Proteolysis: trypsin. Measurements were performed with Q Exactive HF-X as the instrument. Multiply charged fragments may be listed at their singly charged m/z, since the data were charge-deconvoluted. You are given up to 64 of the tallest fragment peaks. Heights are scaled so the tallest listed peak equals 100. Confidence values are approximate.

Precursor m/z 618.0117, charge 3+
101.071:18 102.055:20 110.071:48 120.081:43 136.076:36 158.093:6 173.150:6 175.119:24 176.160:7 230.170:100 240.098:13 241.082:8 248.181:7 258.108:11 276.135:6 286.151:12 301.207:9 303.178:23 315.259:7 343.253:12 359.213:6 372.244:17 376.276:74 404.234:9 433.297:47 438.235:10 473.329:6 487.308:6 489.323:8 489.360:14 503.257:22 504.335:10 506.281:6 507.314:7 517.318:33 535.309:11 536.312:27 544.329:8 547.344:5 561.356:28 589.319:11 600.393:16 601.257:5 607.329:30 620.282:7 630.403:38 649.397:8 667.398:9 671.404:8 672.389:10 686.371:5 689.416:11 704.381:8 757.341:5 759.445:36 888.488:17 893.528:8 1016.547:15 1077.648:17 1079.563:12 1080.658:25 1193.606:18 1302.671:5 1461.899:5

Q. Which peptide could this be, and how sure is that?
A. [+229.1629]-SSLLEEQFQQGK[+229.1629]
Reliability: 0.99

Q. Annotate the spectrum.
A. 230.17 is whole tag; 376.28 is y1; 433.30 is y2; 120.08 is imm. F; 630.40 is b4; 759.45 is b5; 517.32 is b3; 561.36 is y3; 102.06 is imm. E; 101.07 is imm. Q; 888.49 is b6; 1016.55 is b7; 689.42 is y4; 672.39 is y4-NH3; 404.23 is b2; 544.33 is y3-NH3; 489.32 is a3; 671.40 is y4-H2O

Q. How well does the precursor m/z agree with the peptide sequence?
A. The theoretical m/z is 618.0121, which gives an error of -0.6 ppm.

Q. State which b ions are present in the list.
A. b2, b3, b4, b5, b6 and b7.

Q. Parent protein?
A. Small ribosomal subunit protein eS8 (RPS8, P62241), residues 159 to 170.

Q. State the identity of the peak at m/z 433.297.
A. m/z 433.297: y2, the last 2 residues (GK), charge 1+.